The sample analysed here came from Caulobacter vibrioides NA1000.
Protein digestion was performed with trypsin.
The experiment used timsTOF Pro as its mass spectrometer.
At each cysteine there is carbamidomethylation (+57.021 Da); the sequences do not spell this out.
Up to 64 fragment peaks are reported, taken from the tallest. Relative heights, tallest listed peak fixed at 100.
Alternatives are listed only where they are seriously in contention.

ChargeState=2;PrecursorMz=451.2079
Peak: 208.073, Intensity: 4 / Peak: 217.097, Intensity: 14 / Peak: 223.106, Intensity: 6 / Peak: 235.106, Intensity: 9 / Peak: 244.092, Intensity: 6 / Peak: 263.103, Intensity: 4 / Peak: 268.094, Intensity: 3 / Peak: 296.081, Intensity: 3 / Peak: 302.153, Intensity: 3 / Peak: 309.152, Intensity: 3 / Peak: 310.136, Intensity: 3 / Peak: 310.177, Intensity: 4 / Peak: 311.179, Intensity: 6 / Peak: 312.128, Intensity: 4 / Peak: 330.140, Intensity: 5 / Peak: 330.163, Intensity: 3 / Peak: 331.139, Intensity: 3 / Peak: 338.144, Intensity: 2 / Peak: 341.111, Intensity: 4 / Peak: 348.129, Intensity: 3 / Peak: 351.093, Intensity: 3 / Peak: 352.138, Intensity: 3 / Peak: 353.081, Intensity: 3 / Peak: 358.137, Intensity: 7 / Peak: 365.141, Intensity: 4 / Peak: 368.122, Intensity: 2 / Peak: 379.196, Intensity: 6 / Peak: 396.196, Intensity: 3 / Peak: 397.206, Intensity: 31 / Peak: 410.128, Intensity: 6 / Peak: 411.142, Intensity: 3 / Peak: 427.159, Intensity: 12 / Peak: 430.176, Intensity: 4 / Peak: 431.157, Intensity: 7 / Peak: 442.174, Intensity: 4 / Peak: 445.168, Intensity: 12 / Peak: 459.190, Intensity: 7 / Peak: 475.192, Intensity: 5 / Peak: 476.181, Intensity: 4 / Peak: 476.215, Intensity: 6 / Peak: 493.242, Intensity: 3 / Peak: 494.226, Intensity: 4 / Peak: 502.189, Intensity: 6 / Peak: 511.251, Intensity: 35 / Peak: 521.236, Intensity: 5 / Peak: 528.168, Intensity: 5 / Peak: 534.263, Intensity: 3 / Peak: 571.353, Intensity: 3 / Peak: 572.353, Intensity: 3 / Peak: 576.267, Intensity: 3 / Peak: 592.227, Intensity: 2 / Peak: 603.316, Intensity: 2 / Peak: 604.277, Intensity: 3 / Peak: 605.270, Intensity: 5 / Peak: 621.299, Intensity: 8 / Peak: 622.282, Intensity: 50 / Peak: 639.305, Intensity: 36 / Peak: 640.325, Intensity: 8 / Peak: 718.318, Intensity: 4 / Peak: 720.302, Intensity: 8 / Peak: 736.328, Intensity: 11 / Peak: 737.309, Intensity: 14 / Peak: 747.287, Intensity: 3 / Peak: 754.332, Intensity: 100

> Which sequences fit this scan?
1) FDQNSYK | 99%

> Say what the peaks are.
754.332 y6, 622.282 y5-NH3, 639.305 y5, 511.251 y4, 397.206 y3, 737.309 y6-NH3, 445.168 int. DQNS, 736.328 y6-H2O, 235.106 a2, 621.299 y5-H2O, 358.137 int. DQN, 379.196 y3-H2O, 244.092 int. DQ, 330.140 int. QNS, 310.177 y2, 494.226 y4-NH3, 263.103 b2, 365.141 int. NSY, 312.128 int. QNS-H2O, 493.242 y4-H2O, 592.227 b5

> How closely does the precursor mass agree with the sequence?
A theoretical m/z of 451.2061 puts the error at +3.9 ppm.

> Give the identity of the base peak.
Peak m/z 754.332 -> y6: the last 6 residues (DQNSYK), charge 1+.

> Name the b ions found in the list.
b2 and b5.

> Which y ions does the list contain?
y2, y3, y4, y5 and y6.